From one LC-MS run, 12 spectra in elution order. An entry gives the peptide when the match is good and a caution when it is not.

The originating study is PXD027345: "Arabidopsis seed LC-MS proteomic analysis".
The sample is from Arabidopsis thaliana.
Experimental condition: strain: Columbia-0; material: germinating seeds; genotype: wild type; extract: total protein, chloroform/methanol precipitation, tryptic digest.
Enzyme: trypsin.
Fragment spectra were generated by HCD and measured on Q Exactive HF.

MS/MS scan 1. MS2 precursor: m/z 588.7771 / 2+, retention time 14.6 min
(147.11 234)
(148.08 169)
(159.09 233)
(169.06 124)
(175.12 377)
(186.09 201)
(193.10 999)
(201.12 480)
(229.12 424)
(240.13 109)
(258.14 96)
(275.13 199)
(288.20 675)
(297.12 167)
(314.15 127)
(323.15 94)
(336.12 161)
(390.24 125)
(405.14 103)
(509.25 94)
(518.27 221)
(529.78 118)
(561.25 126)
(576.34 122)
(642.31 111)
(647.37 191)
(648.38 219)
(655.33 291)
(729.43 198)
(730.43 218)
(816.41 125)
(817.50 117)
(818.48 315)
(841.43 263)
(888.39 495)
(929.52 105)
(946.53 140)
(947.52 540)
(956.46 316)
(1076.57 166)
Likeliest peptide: (+57.02)-YDSVHGQWK, probability 0.85
Calculated monoisotopic mass: 1175.5360 Da
Order not fixed by the main ion series: S3-V4, G6-W8
What each peak is: 147.11: y1, 159.09: immonium W, 193.10: a1, 323.15: internal HGQ, 336.12: b2, 405.14: b3-18, 518.27: y4, 655.33: y5, 841.43: y7, 956.46: y8

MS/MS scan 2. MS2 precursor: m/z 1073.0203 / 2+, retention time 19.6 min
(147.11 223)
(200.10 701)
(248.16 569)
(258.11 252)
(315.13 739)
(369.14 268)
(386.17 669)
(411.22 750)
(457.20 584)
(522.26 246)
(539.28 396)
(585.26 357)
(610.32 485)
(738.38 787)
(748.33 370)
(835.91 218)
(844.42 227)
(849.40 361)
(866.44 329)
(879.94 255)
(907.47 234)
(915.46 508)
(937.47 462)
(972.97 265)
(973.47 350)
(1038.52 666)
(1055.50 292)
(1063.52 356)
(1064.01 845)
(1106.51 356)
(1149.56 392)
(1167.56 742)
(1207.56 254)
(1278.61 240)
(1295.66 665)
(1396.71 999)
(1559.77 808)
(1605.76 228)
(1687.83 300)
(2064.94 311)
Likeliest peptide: AQDAAQYTKETAQGAAQYTK selected as M+1, probability 0.99
Calculated monoisotopic mass: 2143.0182 Da
Order not fixed by the main ion series: A1-Q2, G14-A15
What each peak is: 147.11: y1, 200.10: b2, 248.16: y2, 258.11: internal DAA, 315.13: b3, 369.14: b4-17, 386.17: b4, 411.22: y3, 457.20: b5, 522.26: y4-17, 539.28: y4, 585.26: b6, 610.32: y5, 738.38: y7, 748.33: b7, 835.91: y15-17^2, 844.42: y15^2, 866.44: y8, 879.94: y16^2, 915.46: y17^2, 937.47: y9, 972.97: y18^2, 973.47: y18^2 iso1, 1038.52: y10, 1063.52: precursor-18^2, 1064.01: precursor-17^2, 1106.51: b10, 1149.56: y11-18, 1167.56: y11, 1207.56: b11, 1278.61: b12, 1295.66: y12, 1396.71: y13, 1559.77: y14, 1605.76: b16, 1687.83: y15

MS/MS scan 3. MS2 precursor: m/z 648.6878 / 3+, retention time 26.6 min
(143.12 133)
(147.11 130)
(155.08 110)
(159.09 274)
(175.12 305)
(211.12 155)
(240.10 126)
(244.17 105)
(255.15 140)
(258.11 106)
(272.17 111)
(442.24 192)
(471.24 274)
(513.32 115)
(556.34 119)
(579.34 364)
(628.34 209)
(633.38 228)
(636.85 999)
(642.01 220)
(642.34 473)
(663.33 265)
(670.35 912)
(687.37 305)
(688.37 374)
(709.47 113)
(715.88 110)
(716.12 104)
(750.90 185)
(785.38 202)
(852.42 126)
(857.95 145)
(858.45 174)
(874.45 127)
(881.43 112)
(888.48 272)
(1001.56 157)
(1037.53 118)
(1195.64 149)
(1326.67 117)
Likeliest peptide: ARVDLDDRLPKPYMPR selected as M+2, probability 0.99
Calculated monoisotopic mass: 1941.0255 Da
Order not fixed by the main ion series: A1-R2, V3-D4, L5-D6, P10-K11, P12-M14
What each peak is: 175.12: y1, 211.12: b2-17, 255.15: y2-17, 272.17: y2, 442.24: b4, 471.24: b8^2, 579.34: y9^2, 628.34: y10-17^2, 636.85: y10^2, 642.01: precursor-18^3, 642.34: precursor-17^3, 663.33: y5, 670.35: b6, 750.90: y12^2, 785.38: b7, 857.95: y14^2, 858.45: y14^2 iso1, 888.48: y7, 1001.56: y8, 1037.53: b9-17

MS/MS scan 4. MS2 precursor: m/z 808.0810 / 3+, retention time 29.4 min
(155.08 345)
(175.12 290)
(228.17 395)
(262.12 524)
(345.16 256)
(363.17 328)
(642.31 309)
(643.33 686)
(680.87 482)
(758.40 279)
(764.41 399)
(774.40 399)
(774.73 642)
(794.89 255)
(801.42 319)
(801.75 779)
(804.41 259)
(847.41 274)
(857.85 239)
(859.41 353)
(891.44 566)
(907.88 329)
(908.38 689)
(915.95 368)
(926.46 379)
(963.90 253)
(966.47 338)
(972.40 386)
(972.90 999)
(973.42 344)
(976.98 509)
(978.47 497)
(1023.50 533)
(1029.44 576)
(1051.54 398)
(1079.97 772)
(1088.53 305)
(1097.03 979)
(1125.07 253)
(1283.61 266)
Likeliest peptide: IDLQTAQQLQNQDDN(-17.03)RGNIVR, probability 0.10; alternatively IDLQTAQQLQNQDDNRGN(-17.03)IVR, probability 0.10; alternatively IDLQTAQQLQN(-17.03)QDDNRGNIVR, probability 0.10
What each peak is, assuming the first: 175.12: y1, 642.31: y11^2, 976.98: y17^2, 1023.50: y9-18, 1283.61: y11

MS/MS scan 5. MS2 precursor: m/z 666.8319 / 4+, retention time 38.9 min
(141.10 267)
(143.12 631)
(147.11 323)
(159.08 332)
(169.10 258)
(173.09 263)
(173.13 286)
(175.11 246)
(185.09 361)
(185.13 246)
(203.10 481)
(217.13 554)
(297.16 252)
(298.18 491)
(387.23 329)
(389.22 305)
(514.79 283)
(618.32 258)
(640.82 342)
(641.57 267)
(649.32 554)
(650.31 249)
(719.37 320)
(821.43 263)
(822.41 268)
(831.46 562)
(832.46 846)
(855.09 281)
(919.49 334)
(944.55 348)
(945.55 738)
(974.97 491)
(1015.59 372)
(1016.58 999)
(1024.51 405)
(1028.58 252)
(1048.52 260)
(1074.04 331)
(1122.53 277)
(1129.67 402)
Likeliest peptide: SASGNVVVYEGDRTKEDFISFVDK selected as M+2, probability 0.45; alternatively SASGN(+0.98)VVVYEGDRTKEDFISFVDK selected as M+1, probability 0.15
What each peak is, assuming the first: 147.11: y1, 159.08: b2, 650.31: y16^3, 974.97: y16^2, 1024.51: y17^2, 1074.04: y18^2

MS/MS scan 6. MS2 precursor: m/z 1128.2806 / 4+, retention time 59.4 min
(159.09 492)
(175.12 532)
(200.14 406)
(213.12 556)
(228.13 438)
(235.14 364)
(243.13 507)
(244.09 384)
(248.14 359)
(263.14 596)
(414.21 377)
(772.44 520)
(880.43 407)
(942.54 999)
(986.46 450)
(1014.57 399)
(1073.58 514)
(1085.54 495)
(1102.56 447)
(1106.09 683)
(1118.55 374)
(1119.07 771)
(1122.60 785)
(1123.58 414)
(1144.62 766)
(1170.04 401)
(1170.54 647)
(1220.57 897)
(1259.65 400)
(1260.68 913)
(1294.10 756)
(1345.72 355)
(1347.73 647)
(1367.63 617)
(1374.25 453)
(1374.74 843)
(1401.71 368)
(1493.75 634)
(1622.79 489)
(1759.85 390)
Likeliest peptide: QFDQKLNEVLEGQDEFFTSYDDVHESFDAMGLQENLLR selected as M+3, probability 0.85
Calculated monoisotopic mass: 4506.0598 Da
Order not fixed by the main ion series: Q1-V9, L10-G12, Q13-E15, S19-V23, S26-F27, G31-L32, Q33-L37
What each peak is: 175.12: y1, 200.14: internal LN-28, 228.13: internal LN, 243.13: internal LE, 244.09: internal DQ, 248.14: a2, 772.44: y6, 880.43: y15^2, 942.54: y8, 986.46: b8-17, 1073.58: y9, 1085.54: b9-17, 1102.56: b9, 1144.62: y10, 1170.04: y20^2, 1170.54: y20^2 iso1, 1220.57: y21^2, 1259.65: y11, 1294.10: y22^2, 1367.63: y23^2, 1401.71: b12, 1493.75: y13, 1622.79: y14, 1759.85: y15

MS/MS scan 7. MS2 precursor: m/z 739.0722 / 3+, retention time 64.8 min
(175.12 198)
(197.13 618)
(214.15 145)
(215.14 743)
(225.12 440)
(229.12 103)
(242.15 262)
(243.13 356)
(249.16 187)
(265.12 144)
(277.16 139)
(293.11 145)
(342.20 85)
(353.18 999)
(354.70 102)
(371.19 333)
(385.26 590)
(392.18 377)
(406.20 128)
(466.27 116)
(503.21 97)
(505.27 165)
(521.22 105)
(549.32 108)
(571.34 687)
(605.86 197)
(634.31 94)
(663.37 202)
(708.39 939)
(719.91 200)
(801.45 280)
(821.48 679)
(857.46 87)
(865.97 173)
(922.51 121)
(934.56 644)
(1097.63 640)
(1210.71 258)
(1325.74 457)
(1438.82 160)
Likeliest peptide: ELQLEYLDLYLIHWPIR selected as M+1, probability 0.99
Calculated monoisotopic mass: 2213.1885 Da
Order not fixed by the main ion series: E1-L2, P15-I16
What each peak is: 175.12: y1, 214.15: internal LQ-28, 215.14: a2, 225.12: b2-18, 229.12: internal LD, 242.15: internal LQ, 243.13: b2, 249.16: internal YL-28, 265.12: internal EY-28, 277.16: internal YL, 293.11: internal EY, 342.20: internal LDL, 353.18: b3-18, 354.70: y5^2, 371.19: b3, 385.26: y3, 392.18: internal YLD, 406.20: internal LEY, 466.27: b4-18, 505.27: internal YLDL, 521.22: internal EYLD, 549.32: y8^2, 571.34: y4, 605.86: y9^2, 663.37: y10^2, 708.39: y5, 719.91: y11^2, 801.45: y12^2, 821.48: y6, 857.46: y13-17^2, 865.97: y13^2, 922.51: y14^2, 934.56: y7, 1097.63: y8, 1210.71: y9, 1325.74: y10, 1438.82: y11

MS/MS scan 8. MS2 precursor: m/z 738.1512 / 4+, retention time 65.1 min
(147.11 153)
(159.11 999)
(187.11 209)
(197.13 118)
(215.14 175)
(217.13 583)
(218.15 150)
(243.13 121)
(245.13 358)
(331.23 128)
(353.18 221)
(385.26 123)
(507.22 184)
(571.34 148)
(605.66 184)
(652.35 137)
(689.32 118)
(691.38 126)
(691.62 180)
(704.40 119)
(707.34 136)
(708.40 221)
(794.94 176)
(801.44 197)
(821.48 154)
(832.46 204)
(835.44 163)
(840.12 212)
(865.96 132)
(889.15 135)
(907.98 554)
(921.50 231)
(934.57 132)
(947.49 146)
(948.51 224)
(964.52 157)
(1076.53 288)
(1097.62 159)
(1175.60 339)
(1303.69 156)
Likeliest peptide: SVPFFDSLKLPETALKVEDC(+57.02)VIELAK selected as M+1, probability 0.99
Calculated monoisotopic mass: 2947.5616 Da
Order not fixed by the main ion series: S1-V2, F5-K9, P11-E12, T13-L15, C20-E23
What each peak is: 147.11: y1, 159.11: a2, 187.11: b2, 197.13: internal VP, 215.14: internal IE-28, 217.13: internal PF-28, 218.15: y2, 243.13: internal IE, 245.13: internal PF, 331.23: y3, 507.22: internal PFFD, 605.66: y16^3, 652.35: y11^2, 691.38: y24^4, 691.62: y24^4 iso1, 707.34: internal PFFDSL, 794.94: y14^2, 832.46: y7, 840.12: y22^3, 889.15: y23^3, 907.98: y16^2, 921.50: y24^3, 947.49: y8, 964.52: y17^2, 1076.53: y9, 1175.60: y10, 1303.69: y11

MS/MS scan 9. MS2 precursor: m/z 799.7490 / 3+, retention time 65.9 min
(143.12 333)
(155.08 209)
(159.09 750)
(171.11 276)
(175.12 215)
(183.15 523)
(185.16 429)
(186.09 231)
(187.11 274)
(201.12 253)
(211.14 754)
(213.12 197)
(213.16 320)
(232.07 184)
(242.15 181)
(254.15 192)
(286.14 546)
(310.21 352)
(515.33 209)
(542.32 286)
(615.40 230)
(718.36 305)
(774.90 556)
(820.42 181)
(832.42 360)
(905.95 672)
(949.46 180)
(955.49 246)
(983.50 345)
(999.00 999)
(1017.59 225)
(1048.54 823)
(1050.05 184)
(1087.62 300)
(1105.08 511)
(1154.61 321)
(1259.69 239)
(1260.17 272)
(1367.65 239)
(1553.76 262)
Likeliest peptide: GIDVIAC(+57.02)ISVN(+0.98)DAFVMEAWRK selected as M+2, probability 0.30
What each peak is: 143.12: a2, 159.09: immonium W, 171.11: b2, 286.14: b3, 542.32: y4-18, 820.42: y6, 949.46: y16^2, 1048.54: y8-18, 1367.65: y11, 1553.76: y13

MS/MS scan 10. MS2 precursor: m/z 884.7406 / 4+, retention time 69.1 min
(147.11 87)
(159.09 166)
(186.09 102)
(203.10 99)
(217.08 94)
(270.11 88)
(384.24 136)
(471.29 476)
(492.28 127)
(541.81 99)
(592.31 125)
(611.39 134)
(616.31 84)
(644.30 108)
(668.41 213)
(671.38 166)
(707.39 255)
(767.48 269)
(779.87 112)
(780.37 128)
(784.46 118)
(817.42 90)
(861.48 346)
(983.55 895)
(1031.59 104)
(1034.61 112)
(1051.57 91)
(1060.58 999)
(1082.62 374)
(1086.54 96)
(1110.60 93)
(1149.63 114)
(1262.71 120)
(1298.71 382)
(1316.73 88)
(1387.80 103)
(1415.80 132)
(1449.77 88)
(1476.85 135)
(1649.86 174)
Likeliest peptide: RLVEIGVTDVFSVPGDFNLTLLDHLIAEPNLK selected as M+1, probability 0.90
Calculated monoisotopic mass: 3533.9134 Da
Order not fixed by the main ion series: R1-I5, T8-D9, F11-S12, P14-L19, T20-L21, H24-L25, A27-E28, P29-L31
What each peak is: 147.11: y1, 217.08: internal TD, 270.11: internal PGD, 384.24: b7^2, 471.29: y4, 492.28: b9^2, 541.81: b10^2, 611.39: b5, 644.30: internal PGDFNL, 668.41: b6, 671.38: y6, 707.39: y19^3, 767.48: b7, 784.46: y7, 983.55: b9, 1034.61: y9, 1051.57: y19-18^2, 1060.58: y19^2, 1082.62: b10, 1149.63: y10, 1262.71: y11, 1298.71: b12-18, 1316.73: b12, 1387.80: a13, 1415.80: b13, 1476.85: y13

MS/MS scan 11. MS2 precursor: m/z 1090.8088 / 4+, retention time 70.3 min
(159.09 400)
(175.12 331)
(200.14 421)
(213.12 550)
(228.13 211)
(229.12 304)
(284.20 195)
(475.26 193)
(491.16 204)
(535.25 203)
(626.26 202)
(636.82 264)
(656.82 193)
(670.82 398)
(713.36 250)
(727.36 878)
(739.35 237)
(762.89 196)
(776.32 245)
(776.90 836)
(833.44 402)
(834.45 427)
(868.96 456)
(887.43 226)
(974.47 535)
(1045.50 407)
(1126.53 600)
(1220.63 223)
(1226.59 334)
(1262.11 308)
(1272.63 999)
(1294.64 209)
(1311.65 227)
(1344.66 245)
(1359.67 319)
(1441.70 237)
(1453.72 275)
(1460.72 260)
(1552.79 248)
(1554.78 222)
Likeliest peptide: YGFTAVDRPEGFLVLAVASLGEEVTEFTSPPEDTKTLEDK selected as M+2, probability 0.90
Calculated monoisotopic mass: 4357.1529 Da
Order not fixed by the main ion series: Y1-F12, S19-L20, G21-F27, P30-D33, T34-K40
What each peak is: 229.12: internal EV, 284.20: internal VLA, 636.82: y11^2, 670.82: b12^2, 727.36: b13^2, 776.90: b14^2, 833.44: b15^2, 834.45: y7, 868.96: b16^2, 1126.53: y20^2, 1226.59: y22^2, 1262.11: y23^2, 1272.63: y11, 1311.65: y24^2, 1359.67: y12, 1453.72: b13, 1460.72: y13, 1552.79: b14

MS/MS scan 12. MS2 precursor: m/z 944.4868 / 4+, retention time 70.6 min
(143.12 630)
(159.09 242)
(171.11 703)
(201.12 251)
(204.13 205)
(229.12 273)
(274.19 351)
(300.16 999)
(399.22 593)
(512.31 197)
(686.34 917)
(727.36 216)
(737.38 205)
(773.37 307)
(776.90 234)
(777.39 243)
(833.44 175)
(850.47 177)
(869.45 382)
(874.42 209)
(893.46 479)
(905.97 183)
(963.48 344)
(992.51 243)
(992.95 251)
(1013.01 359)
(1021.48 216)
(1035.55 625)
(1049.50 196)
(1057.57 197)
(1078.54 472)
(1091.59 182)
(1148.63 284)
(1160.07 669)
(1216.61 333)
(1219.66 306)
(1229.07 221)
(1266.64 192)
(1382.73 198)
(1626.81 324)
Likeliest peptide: YGFTAVDRPEGFLVLAVASLGEEVTEFTSPPEDTK selected as M+3, probability 0.60
What each peak is: 300.16: internal LGE, 686.34: y6, 727.36: b13^2, 773.37: y7, 776.90: b14^2, 777.39: b14^2 iso1, 833.44: b15^2, 874.42: y8, 1021.48: y9, 1216.61: y23^2